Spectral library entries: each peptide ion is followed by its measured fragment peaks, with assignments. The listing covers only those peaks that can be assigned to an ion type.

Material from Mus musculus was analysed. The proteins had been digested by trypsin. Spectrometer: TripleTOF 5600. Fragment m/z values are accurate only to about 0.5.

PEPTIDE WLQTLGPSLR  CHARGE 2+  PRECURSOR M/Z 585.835
m_z:300.19, abundance:1000, id:b2
m_z:699.44, abundance:873, id:b6
m_z:529.34, abundance:367, id:y5 or b4
m_z:428.29, abundance:341, id:b3
m_z:400.26, abundance:122, id:a3
m_z:642.42, abundance:111, id:y6 or b5
m_z:454.20, abundance:86, id:y4-18
Estimated confidence: fairly confident, 95%

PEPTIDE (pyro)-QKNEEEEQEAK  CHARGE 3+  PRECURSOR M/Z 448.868
m_z:129.11, abundance:1000, id:y1-18
m_z:733.36, abundance:752, id:y6
m_z:741.37, abundance:750, id:b6
m_z:147.12, abundance:625, id:y1
m_z:240.14, abundance:546, id:b2
m_z:367.05, abundance:421, id:y6^2+
m_z:432.19, abundance:409, id:y7^2+
m_z:742.39, abundance:250, id:b6 isotope
Estimated confidence: fairly confident, 95%